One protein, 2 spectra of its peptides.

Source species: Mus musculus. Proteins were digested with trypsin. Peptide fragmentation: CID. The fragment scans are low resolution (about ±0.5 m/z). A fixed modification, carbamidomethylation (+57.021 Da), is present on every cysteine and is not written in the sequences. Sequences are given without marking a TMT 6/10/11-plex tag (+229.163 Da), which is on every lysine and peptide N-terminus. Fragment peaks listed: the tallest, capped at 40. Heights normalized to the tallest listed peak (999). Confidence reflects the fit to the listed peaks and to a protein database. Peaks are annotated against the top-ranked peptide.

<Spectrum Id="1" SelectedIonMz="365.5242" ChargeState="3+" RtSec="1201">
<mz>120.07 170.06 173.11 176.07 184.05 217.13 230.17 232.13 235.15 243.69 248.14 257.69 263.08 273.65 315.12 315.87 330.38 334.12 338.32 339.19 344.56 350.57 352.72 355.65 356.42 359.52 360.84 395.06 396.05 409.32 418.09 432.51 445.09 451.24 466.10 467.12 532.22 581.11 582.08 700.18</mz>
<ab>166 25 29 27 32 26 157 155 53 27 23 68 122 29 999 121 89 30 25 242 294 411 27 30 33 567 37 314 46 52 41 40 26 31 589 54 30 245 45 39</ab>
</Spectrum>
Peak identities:
imm(F)	120.07
b1^2	184.05
y2	232.13
b3^2	315.12
a1	339.19
b4^2	350.57
precursor-H2O^3	359.52
y3	395.06
y3 M+1	396.05
y4	466.10
y4 M+1	467.12
y5	581.11
y5 M+1	582.08
b4	700.18
Proposed peptide: HFDAYGR [99%]

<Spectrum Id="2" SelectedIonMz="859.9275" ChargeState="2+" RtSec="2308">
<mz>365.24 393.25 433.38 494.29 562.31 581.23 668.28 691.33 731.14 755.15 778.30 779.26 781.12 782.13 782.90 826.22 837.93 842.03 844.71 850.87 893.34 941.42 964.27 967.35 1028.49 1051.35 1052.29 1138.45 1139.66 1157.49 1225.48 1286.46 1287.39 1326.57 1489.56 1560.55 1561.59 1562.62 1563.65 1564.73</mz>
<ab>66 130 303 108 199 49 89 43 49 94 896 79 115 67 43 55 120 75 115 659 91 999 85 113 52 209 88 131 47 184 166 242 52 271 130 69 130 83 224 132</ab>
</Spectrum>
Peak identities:
a1	365.24
b1	393.25
y2	433.38
b2	494.29
y3	562.31
b3	581.23
b4	668.28
y4	691.33
b5	755.15
y5	778.30
y5 M+1	779.26
b6	826.22
precursor-H2O^2	850.87
y6	893.34
b7	941.42
y7	964.27
b8	1028.49
y8	1051.35
y8 M+1	1052.29
y9	1138.45
b9	1157.49
y10	1225.48
b10	1286.46
b10 M+1	1287.39
y11	1326.57
Proposed peptide: YTSSSADSEEGK [99%]

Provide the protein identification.
Teneurin-4 (Tenm4, Q3UHK6).